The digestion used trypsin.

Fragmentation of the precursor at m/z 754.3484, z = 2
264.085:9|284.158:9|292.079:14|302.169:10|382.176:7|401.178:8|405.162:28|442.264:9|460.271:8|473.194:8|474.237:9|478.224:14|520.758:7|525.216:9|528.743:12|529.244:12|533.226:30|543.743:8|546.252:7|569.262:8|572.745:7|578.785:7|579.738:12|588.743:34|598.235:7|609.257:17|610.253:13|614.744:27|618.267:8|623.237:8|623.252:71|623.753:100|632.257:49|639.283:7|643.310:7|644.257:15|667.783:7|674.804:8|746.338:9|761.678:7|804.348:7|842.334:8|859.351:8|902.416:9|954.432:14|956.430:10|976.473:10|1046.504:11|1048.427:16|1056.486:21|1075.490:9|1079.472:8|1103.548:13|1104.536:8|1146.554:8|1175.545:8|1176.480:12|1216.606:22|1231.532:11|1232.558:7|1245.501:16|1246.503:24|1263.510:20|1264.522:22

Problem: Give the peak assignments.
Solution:
460.271	y4
1103.548	y9
1216.606	y10 +L
292.079	b2 +C[+57.0215]M
405.162	b3 +L
533.226	b4 +Q
804.348	b6 +DR
1048.427	b8 +ED
1176.480	b9 +Q
588.743	b9(2+)
1263.510	b10 +S
632.257	b10(2+)
442.264	y4-H2O
579.738	b9-H2O(2+)
1245.501	b10-H2O
1246.503	b10-NH3
623.252	b10-H2O(2+)
623.753	b10-NH3(2+)
264.085	a2
401.178	internal-DRE
1264.522	b10+i

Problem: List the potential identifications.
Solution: C[+57.0215]MLQDREDQSIL [near certain, 99%]

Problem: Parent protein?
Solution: Myosin-10 (MYH10, P35580), residues 164 to 175.

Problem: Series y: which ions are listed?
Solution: y4, y9 and y10.

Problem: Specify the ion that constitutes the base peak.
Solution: m/z 623.753 is labelled b10-NH3(2+), which refers to the first 10 residues (CMLQDREDQS), charge 2+ after loss of ammonia.

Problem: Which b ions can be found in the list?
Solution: b2, b3, b4, b6, b8, b9 and b10.